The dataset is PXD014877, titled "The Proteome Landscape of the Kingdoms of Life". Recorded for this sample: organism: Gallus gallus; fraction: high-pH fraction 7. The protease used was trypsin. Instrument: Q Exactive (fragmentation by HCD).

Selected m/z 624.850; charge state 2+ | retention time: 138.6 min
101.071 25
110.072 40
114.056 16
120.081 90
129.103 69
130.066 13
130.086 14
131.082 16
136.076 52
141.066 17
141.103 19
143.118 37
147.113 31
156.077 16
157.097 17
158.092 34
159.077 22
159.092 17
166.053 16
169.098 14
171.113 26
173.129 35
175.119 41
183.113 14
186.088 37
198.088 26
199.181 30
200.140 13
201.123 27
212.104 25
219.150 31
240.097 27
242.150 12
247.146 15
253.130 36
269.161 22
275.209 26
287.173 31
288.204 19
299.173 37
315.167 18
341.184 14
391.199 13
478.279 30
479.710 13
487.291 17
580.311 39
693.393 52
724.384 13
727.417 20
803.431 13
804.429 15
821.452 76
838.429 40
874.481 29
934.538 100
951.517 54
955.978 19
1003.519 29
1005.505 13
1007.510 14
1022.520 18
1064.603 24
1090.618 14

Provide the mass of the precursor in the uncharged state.
1247.685 Da, obtained as 2 × (m/z − 1.00728).

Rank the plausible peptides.
GTGVLQLYELR (confidence 99%)

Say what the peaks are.
- 101.071: immonium Q
- 131.082: a2
- 136.076: immonium Y
- 141.066: b2-H2O
- 158.092: y1-NH3
- 159.077: b2
- 175.119: y1
- 198.088: b3-H2O
- 287.173: a4
- 288.204: y2
- 315.167: b4
- 580.311: y4
- 693.393: y5
- 804.429: y6-NH3
- 821.452: y6
- 934.538: y7
- 1090.618: y9